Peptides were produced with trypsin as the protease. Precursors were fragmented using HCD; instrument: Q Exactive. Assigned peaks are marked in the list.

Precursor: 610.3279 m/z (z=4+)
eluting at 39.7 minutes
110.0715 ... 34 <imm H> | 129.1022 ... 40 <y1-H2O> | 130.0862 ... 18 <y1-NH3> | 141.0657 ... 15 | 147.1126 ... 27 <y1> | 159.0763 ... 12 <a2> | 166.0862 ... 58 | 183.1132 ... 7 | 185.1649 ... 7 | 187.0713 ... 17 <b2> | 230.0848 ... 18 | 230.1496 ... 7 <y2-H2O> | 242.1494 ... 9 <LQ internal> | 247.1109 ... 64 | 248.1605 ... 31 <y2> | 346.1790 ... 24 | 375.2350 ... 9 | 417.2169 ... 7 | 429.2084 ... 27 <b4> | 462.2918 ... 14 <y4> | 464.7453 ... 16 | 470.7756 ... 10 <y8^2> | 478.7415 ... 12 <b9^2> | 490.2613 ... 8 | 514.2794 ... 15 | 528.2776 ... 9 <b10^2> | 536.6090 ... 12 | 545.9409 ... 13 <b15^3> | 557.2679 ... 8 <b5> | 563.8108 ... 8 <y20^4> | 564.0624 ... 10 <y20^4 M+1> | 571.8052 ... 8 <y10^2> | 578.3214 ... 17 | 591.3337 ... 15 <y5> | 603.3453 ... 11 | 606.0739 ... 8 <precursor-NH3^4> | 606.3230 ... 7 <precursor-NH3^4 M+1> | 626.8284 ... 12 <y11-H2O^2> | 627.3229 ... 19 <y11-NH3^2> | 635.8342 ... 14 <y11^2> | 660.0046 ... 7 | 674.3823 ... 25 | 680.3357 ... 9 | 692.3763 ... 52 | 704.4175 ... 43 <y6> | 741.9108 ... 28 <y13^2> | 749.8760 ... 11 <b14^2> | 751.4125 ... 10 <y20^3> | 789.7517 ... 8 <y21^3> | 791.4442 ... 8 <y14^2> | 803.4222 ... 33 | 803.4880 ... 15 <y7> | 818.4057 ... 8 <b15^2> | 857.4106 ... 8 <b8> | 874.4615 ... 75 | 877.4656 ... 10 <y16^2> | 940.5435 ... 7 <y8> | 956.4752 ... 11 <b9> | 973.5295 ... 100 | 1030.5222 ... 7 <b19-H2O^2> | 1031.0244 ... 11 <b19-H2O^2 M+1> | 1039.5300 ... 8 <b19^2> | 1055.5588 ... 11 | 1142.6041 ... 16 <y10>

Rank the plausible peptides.
ADNKQKGDVVLQSDHVIETLTK [99%]
Likely interfering peptide: VM[+15.9949]VAEALDISR [z=2] - b2 247.1109, b3 346.1790, y3 375.2350, b4 417.2169, y4 490.2613, y5 603.3453, y6 674.3823, y7 803.4222, y8 874.4615, y9 973.5295